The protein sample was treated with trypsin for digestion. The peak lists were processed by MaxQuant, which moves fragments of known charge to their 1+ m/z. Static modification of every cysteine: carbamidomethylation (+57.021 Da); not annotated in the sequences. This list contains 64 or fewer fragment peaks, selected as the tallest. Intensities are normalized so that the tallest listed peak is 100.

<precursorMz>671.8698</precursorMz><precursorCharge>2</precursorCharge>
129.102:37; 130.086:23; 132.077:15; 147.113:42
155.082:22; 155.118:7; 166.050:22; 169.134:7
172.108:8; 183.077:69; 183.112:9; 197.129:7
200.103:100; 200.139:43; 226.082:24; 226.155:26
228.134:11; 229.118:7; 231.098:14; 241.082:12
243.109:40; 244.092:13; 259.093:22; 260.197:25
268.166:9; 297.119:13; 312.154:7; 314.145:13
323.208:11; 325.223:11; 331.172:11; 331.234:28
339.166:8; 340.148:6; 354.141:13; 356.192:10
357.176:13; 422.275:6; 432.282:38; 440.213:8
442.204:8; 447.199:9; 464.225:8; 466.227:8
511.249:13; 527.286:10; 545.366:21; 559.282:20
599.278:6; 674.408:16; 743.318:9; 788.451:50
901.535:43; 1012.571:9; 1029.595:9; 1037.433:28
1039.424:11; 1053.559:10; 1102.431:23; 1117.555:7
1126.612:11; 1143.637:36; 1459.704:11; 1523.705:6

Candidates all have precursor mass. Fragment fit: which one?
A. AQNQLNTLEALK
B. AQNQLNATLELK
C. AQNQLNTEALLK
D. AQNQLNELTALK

Option: D; peptide: AQNQLNELTALK. b and y ions matched: 11 for A, 10 for B, 10 for C and 13 for D.

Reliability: 0.99
What each peak is: y1-H2O (129.102), y1-NH3 (130.086), y1 (147.113), a2 (172.108), b2-NH3 (183.077), b2 (200.103), int LN-CO (200.139), int NE-H2O (226.082), int LN (228.134), int QN (243.109), int NE (244.092), y2 (260.197), b3-NH3 (297.119), b3 (314.145), y3 (331.234), int LNE-H2O (339.166), int NQL (356.192), int LNE (357.176), y4 (432.282), b4 (442.204), y5 (545.366), y6 (674.408), y7 (788.451), y8 (901.535), y9-NH3 (1012.571), y9 (1029.595), y10-NH3 (1126.612), y10 (1143.637)